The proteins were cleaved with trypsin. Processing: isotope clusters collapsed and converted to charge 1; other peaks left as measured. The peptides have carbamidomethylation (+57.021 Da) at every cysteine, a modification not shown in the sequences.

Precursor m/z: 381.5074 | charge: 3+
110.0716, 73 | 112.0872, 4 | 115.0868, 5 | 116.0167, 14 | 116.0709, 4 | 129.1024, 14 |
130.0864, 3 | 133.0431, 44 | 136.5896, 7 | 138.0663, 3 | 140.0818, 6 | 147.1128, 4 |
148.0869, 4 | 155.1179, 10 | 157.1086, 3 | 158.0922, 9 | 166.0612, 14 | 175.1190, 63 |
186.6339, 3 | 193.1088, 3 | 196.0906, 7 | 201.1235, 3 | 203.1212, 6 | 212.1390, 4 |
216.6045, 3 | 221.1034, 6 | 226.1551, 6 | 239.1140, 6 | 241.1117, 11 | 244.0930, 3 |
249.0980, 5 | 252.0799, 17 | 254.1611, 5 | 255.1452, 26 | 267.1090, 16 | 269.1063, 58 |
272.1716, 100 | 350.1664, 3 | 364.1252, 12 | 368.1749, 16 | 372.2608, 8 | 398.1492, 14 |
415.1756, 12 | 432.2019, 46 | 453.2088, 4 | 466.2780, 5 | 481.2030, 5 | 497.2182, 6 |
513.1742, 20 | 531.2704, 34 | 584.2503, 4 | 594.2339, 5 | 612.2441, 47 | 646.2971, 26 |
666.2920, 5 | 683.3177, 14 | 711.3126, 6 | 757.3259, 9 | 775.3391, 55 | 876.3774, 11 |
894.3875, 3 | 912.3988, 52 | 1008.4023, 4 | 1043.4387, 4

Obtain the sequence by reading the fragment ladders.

From precursor m/z 381.5074 and charge 3+, the neutral mass comes to 1141.500 Da.

y series from the C-terminal end, starting value H2O + H+ (19.018):
y1 175.1190: +156.1012 = R
y2 272.1716: +97.0526 = P
y3 432.2019: +160.0303 = C(+57.02)
y4 531.2704: +99.0685 = V
y5 646.2971: +115.0267 = D
y6 775.3391: +129.0420 = E
y7 912.3988: +137.0597 = H
y8 1043.4387: +131.0399 = M
Mass difference, last y ion to MH+: 99.07 = V

b series (read from the N-terminus; start 1.007, a proton):
b(n) 368.1749: +367.1676 = an unassigned stretch
b(n) 497.2182: +129.0433 = E
b(n) 612.2441: +115.0259 = D
b(n) 711.3126: +99.0685 = V
Remaining mass between the last b ion and MH+ - H2O: 413.18 = an unassigned stretch

VMHEDVCPR, calculated mass 1141.501 Da, is the peptide that was matched.

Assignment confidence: 0.99
Annotation: imm. H (110.0716), imm. R-NH3 (112.0872), imm. C(cam) (133.0431), y(2)^2+ (136.5896), y(1)-H2O (157.1086), y(1)-NH3 (158.0922), y(1) (175.1190), a(2) (203.1212), y(3)^2+ (216.6045), int HE-CO (239.1140), int MH-CO (241.1117), int HE-H2O (249.0980), y(2)-H2O (254.1611), y(2)-NH3 (255.1452), int HE (267.1090), int MH (269.1063), y(2) (272.1716), b(3)-H2O (350.1664), b(3) (368.1749), int MHE (398.1492), y(3)-NH3 (415.1756), y(3) (432.2019), int HEDV (481.2030), b(4) (497.2182), int MHED (513.1742), y(4) (531.2704), a(5) (584.2503), b(5)-H2O (594.2339), b(5) (612.2441), y(5) (646.2971), a(6) (683.3177), b(6) (711.3126), y(6)-H2O (757.3259), y(6) (775.3391), y(7)-H2O (894.3875), y(7) (912.3988), y(8) (1043.4387)